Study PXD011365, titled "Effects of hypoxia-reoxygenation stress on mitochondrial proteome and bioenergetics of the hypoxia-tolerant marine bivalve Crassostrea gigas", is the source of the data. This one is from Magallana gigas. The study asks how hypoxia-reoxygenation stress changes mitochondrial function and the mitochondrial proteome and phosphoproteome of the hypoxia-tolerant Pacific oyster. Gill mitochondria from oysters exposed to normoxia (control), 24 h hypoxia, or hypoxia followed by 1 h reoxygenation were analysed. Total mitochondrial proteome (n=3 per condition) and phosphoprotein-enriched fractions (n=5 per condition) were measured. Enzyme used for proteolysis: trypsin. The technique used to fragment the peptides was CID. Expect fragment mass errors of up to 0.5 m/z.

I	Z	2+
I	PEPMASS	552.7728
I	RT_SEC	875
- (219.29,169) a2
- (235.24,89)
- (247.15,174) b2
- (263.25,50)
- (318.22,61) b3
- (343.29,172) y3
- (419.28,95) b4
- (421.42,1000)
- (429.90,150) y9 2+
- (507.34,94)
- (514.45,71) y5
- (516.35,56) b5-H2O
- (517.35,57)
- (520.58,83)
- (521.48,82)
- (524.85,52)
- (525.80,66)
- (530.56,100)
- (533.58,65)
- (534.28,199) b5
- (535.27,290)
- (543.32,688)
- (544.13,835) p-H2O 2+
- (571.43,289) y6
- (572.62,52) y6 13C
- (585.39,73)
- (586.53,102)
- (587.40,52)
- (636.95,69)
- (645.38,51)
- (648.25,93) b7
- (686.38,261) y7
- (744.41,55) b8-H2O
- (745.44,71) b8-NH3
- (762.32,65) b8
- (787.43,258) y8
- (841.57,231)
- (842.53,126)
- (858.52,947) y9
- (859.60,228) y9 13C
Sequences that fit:
- FVATDGGNPAR (prob. 99%)
Modified residues: none; Formula: C47H73N15O16; Mass error: -4.5 ppm; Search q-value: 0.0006; Source protein: Cadherin domain-containing protein (A0A8W8I371); Residues: 790-800; Protein's organism: Magallana gigas; Observed mass: 1103.531 Da